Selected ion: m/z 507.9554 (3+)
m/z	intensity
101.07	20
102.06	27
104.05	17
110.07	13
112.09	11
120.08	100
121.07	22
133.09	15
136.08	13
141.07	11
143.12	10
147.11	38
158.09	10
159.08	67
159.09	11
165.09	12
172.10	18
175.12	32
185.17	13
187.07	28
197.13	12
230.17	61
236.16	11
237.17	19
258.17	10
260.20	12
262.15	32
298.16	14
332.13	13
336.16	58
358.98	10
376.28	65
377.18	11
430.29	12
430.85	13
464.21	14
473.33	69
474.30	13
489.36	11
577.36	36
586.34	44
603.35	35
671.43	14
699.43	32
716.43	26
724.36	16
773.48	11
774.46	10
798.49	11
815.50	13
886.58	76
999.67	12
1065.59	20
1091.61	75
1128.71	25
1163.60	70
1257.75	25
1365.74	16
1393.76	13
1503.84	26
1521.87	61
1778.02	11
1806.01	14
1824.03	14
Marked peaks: y1 +R 175.12; y2 +S 262.15; y3 +D 377.18; y4 +S 464.21; y6 +FL 724.36; b4 586.34; b5 +L 699.43; b6 +V 798.49; y1-NH3 158.09; a2 430.29; a5 671.43; imm R-NH3 112.09; imm F 120.08; cleaved tag 230.17
Match: (+229.16)-LDAGLVFLSDSR
Assignment confidence: near certain, 99%
PTMs: a TMT 6/10/11-plex tag on the N-terminus | Elemental formula: C65[13C]4H113N16[15N]O21 | Share of listed intensity explained: 24% | Bonds covered: 7 of 11 | Neutral mass: 1520.844 Da

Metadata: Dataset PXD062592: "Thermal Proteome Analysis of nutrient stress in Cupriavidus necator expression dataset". The origin of the sample is Cupriavidus necator H16. Sample details: strain: H16; material: cells. Cleaved with trypsin. MS instrument: Q Exactive. Multiply charged fragments may be listed at their singly charged m/z, since the data were charge-deconvoluted.